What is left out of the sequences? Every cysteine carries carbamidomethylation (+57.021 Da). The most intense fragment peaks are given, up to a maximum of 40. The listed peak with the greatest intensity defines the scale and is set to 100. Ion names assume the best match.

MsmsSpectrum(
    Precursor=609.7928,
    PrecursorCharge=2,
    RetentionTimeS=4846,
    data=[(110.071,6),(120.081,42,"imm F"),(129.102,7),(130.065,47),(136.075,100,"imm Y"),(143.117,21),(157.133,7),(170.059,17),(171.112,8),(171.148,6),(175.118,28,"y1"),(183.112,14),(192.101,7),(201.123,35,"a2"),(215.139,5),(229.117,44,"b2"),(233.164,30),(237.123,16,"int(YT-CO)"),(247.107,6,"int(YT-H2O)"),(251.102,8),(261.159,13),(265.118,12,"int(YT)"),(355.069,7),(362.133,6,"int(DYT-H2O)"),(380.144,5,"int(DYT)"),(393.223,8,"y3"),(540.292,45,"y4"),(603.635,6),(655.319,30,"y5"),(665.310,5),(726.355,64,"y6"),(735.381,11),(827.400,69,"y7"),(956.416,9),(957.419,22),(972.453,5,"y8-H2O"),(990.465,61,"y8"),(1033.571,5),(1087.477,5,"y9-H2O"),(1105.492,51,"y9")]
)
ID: IDYTADFFAR (prob. 99%)
Mods: none
Monoisotopic mass: 1217.5717 Da
Precursor error: -0.5 ppm
Bond coverage: 8 of 9
Observed mass: 1217.571 Da
Residues the ladder does not order: F8-A9

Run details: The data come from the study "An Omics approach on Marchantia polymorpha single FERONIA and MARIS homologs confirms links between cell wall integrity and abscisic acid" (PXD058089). Organism of origin: Marchantia polymorpha. Sample conditions: run type: fraction series; material: thallus with rhizoids; pooled conditions: Tak-1, Tak-2, Mpfer-1, Mpmri-1; extract: strong cation exchange fractionation; fraction: SCX fraction 8. Enzymatic digestion was performed using trypsin. MS2 spectra: HCD, acquired on Q Exactive Plus.